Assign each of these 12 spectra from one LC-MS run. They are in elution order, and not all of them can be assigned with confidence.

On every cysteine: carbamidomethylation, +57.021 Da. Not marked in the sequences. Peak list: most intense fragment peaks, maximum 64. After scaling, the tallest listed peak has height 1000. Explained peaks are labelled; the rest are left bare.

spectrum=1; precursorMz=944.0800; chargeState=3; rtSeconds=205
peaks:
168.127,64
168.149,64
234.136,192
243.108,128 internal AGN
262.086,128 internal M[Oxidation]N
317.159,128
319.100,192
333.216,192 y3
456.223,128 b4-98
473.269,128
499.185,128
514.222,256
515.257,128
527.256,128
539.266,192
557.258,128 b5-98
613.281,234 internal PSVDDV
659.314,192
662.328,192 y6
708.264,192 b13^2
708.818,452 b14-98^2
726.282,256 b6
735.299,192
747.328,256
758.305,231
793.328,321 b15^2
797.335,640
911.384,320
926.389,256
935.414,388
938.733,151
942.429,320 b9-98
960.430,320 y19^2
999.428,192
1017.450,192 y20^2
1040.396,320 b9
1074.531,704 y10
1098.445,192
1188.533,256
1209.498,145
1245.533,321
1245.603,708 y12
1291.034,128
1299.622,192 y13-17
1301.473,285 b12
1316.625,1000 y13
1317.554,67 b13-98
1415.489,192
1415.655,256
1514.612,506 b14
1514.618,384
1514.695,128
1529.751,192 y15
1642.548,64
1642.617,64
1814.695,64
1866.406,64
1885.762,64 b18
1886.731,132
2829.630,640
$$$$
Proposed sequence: RETS[Phospho]TAANEGGM[Oxidation]NVAGNEPSVDDVVSK
Assignment confidence: 55%
Alternatives: RET[Phospho]STAANEGGM[Oxidation]NVAGNEPSVDDVVSK (confidence 30%); RETST[Phospho]AANEGGM[Oxidation]NVAGNEPSVDDVVSK (confidence 15%)
The fragments leave the site open.

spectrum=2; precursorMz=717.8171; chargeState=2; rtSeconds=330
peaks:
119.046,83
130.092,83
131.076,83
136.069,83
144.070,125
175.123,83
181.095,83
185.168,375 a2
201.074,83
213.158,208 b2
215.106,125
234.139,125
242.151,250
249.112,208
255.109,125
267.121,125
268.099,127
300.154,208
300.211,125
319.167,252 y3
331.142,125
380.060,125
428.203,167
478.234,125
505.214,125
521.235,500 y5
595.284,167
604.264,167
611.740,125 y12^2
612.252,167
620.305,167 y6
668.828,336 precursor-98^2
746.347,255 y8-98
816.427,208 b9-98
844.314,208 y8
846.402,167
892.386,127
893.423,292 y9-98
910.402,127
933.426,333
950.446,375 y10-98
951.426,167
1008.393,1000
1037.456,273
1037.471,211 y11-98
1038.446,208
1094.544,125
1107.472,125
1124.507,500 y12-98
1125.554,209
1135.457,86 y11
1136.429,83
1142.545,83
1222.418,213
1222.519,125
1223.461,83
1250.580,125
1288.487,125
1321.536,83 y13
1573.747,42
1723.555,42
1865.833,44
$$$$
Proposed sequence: LVSSGFS[Phospho]GVSDGSR
Assignment confidence: 98%
Modifications: phosphorylation on S7
Precursor mass error: +0.6 ppm
Share of listed intensity explained: 37%
Bond coverage: 7 of 13
Order not fixed by the main ion series: S4-F6, S7-G8, S10-D11, G12-R14

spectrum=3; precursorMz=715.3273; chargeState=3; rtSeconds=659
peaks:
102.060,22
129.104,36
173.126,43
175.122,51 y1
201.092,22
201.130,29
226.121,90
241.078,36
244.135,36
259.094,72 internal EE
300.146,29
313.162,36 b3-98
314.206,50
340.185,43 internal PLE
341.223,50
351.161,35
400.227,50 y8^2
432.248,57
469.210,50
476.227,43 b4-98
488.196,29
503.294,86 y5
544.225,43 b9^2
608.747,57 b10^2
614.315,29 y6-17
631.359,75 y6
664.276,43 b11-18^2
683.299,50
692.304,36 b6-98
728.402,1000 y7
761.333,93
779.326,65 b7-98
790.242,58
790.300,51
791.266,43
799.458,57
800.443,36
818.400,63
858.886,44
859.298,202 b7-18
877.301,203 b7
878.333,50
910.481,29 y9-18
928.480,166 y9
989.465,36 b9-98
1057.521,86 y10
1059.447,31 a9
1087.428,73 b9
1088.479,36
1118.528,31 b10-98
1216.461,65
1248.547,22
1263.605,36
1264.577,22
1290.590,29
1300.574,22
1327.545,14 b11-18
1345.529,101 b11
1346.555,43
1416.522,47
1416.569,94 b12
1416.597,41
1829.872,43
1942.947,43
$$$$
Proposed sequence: RSS[Phospho]YSESPLEEAPQASVAR
Assignment confidence: 60%
Alternatives: RS[Phospho]SYSESPLEEAPQASVAR (confidence 25%); RSSYS[Phospho]ESPLEEAPQASVAR (confidence 10%)
The fragments leave the site open.

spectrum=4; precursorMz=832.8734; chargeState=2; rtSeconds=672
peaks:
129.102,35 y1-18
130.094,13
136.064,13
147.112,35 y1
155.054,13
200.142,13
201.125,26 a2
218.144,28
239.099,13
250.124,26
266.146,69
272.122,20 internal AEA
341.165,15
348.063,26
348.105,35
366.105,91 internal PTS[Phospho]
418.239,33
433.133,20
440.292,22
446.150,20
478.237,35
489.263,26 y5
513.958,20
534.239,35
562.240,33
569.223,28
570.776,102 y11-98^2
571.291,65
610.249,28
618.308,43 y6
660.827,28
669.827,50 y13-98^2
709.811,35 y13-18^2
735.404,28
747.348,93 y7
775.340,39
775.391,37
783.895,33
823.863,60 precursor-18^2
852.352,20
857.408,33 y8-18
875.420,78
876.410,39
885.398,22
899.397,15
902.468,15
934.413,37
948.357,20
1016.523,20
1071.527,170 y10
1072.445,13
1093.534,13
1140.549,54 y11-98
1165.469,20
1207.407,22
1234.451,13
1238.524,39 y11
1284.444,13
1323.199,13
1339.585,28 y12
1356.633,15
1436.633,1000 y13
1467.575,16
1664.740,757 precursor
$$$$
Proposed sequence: DIPTS[Phospho]PVQEEAEAAK
Assignment confidence: 99%
Modifications: phosphorylation on S5
Precursor mass error: -1.2 ppm
Share of listed intensity explained: 70%
Bond coverage: 8 of 14
Order not fixed by the main ion series: D1-I2, P6-Q8, A11-A14

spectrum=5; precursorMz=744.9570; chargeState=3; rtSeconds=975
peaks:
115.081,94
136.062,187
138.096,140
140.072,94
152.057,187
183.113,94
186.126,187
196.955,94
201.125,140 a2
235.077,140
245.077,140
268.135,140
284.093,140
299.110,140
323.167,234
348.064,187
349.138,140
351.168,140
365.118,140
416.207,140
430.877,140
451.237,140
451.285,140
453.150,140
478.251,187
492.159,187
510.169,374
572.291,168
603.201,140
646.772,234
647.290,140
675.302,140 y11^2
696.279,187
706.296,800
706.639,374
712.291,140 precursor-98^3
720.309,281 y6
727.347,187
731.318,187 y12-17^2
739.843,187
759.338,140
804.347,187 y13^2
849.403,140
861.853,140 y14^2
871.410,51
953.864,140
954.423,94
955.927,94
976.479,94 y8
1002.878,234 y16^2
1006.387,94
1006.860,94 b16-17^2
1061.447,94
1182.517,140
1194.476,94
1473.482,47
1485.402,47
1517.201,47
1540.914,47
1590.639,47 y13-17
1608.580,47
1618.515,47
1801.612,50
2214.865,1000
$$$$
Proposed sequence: EVS[Phospho]DDEEDEEKKEEEEGK
Assignment confidence: 90%
Modifications: phosphorylation on S3
Precursor mass error: +0.6 ppm
Share of listed intensity explained: 16%
Bond coverage: 6 of 17
Order not fixed by the main ion series: E1-V2, S3-D4, D8-E10, E13-K18

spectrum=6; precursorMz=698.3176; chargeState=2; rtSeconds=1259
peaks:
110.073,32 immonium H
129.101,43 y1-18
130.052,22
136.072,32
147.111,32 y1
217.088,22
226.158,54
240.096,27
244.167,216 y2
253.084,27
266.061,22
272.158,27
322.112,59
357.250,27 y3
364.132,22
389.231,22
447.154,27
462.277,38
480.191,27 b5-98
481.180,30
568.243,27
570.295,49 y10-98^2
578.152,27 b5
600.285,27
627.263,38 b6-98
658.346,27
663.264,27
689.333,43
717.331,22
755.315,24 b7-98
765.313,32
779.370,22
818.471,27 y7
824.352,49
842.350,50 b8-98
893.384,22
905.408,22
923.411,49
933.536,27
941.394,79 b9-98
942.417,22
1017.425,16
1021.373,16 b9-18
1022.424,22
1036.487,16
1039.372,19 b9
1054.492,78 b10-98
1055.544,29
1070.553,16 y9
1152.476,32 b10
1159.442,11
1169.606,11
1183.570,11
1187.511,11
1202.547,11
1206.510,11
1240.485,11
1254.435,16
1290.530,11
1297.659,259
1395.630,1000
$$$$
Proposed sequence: TGS[Phospho]HDFQSVLPK
Assignment confidence: 90%
Alternatives: T[Phospho]GSHDFQSVLPK (confidence 5%)
The fragments leave the site open.
Modifications: phosphorylation on S3
Precursor mass error: -1.8 ppm
Share of listed intensity explained: 27%
Bond coverage: 5 of 11
Order not fixed by the main ion series: T1-S3, H4-D5, F6-V9

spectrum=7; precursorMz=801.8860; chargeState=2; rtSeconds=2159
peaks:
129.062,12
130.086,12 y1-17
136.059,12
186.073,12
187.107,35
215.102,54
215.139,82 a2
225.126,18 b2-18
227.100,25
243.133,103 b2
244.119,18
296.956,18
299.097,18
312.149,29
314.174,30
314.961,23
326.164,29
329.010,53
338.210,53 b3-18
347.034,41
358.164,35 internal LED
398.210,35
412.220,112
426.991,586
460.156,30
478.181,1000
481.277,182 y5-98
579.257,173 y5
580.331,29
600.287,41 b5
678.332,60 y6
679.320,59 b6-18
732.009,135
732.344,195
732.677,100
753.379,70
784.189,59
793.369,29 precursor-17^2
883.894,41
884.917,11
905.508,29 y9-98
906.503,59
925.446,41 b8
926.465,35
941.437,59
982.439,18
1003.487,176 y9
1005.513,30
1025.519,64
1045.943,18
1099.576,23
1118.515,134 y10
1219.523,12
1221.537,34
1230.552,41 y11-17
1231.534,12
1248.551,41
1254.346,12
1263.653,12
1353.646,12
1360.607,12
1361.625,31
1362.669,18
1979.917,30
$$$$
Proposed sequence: EILEDPEVVPS[Phospho]PAK
Assignment confidence: 90%
Modifications: phosphorylation on S11
Precursor mass error: -0.9 ppm
Share of listed intensity explained: 28%
Bond coverage: 5 of 13
Order not fixed by the main ion series: E1-I2, L3-E4, P6-V8, P10-K14

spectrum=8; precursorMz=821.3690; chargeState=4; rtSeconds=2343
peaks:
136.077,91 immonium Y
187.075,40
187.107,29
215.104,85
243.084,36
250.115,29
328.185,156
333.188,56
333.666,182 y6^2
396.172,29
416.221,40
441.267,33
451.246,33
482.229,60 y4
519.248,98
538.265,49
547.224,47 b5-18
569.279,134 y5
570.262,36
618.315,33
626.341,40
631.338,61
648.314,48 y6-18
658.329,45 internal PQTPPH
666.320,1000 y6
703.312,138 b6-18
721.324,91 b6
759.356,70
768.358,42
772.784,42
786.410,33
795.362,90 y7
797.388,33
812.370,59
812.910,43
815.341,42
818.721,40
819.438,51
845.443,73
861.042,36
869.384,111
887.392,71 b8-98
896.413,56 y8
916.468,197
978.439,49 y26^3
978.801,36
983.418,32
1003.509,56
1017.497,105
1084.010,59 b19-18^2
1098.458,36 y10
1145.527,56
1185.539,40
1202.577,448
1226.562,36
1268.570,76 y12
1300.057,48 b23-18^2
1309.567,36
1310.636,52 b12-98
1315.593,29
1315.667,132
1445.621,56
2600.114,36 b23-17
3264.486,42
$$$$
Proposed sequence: EGYSQRPS[Phospho]PPQTPPHFQGLDSTEPSSYGR
Assignment confidence: 55%
Alternatives: EGYSQRPSPPQT[Phospho]PPHFQGLDSTEPSSYGR (confidence 35%)
The fragments leave the site open.
Likely also present: DVIIGQGDNLVGEASR, charge 2, m/z 821.92; its peaks: b2 at 215.104, b3 at 328.185, y3 at 333.188, b4 at 441.267, y5 at 519.248, y6 at 618.315, y8 at 845.443, y10 at 1017.497, y12 at 1202.577

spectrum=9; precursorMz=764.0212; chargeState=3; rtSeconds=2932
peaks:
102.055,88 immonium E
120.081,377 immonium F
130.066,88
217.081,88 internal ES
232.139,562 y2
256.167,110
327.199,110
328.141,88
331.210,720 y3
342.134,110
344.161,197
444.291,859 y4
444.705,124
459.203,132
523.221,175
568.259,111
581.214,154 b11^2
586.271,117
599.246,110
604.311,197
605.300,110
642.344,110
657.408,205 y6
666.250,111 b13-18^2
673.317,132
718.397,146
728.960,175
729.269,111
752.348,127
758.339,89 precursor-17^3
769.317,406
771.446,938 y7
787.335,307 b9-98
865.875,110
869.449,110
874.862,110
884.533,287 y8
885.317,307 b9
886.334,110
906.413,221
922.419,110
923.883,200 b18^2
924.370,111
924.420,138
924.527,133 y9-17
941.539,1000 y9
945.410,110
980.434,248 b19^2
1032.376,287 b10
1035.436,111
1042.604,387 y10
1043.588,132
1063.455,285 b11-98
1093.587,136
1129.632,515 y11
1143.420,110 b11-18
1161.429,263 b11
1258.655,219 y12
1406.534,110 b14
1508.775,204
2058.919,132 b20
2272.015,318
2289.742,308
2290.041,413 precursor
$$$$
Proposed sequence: RGES[Phospho]SSSGGFESTGLNNVIVGR
Assignment confidence: 30%
Alternatives: RGESS[Phospho]SSGGFESTGLNNVIVGR (confidence 25%); RGESSS[Phospho]SGGFESTGLNNVIVGR (confidence 25%); RGESSSS[Phospho]GGFESTGLNNVIVGR (confidence 20%)
The fragments leave the site open.

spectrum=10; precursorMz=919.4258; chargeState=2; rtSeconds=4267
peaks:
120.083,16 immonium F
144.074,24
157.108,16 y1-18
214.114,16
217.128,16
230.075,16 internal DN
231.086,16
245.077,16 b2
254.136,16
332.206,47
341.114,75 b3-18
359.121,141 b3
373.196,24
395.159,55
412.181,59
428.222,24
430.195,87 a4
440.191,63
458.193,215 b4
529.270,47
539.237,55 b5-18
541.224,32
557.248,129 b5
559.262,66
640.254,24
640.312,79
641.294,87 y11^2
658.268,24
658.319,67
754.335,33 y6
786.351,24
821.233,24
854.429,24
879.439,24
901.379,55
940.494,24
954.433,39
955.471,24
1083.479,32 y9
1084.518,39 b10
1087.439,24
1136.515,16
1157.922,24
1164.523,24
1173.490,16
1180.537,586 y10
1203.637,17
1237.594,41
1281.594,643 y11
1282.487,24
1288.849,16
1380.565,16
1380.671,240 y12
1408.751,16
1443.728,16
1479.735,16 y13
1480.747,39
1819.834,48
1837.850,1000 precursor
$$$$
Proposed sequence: EDNVVTPETVEESFSR
Assignment confidence: 90%
Modifications: none
Precursor mass error: -0.4 ppm
Share of listed intensity explained: 73%
Bond coverage: 7 of 15
Order not fixed by the main ion series: E1-D2, E8-V10, E11-R16

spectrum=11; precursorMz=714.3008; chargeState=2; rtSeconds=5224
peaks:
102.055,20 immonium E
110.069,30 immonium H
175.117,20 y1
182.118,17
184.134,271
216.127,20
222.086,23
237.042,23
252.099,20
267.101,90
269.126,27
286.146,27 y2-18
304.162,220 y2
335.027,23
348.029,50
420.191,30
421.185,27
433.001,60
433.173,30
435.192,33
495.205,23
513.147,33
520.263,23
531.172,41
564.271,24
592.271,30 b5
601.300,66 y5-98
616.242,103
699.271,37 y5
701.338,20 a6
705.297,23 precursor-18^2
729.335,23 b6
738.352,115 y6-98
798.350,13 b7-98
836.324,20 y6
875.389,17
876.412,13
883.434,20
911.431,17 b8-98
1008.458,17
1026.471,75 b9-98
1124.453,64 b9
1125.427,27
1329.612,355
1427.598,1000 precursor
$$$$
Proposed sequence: [Gln->pyro-Glu]-QIETHHS[Phospho]LDER
Assignment confidence: 99%
Modifications: cyclisation to pyroglutamate on the N-terminus and phosphorylation on S7
Precursor mass error: -0.5 ppm
Share of listed intensity explained: 56%
Bond coverage: 4 of 10
Order not fixed by the main ion series: Q1-H5, S7-D9

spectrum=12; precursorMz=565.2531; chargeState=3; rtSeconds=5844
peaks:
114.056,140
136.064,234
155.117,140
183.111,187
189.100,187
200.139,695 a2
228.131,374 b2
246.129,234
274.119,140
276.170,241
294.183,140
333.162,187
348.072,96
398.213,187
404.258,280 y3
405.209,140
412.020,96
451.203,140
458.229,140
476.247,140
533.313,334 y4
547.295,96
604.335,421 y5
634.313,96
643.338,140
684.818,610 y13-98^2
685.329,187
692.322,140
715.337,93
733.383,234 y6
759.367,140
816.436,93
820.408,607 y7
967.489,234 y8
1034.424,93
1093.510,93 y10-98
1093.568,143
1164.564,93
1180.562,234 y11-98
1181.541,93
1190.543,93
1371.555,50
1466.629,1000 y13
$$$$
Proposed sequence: NLTSSGS[Phospho]FSEAETRK
Assignment confidence: 30%
Alternatives: NLTS[Phospho]SGSFSEAETRK (confidence 30%); NLTSS[Phospho]GSFSEAETRK (confidence 25%); NLT[Phospho]SSGSFSEAETRK (confidence 10%)
The fragments leave the site open.

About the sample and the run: The study looks for phosphoproteins that act downstream of SnRK2 protein kinases in abscisic acid (ABA) signalling in the moss Physcomitrella patens. Phosphoproteomes of a SnRK2 quadruple knockout mutant were measured by label-free LC-MS/MS, presumably alongside wild type. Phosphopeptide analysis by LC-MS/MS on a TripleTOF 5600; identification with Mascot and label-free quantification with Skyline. Proteolysis: trypsin. What were the spectra measured on? TripleTOF 5600.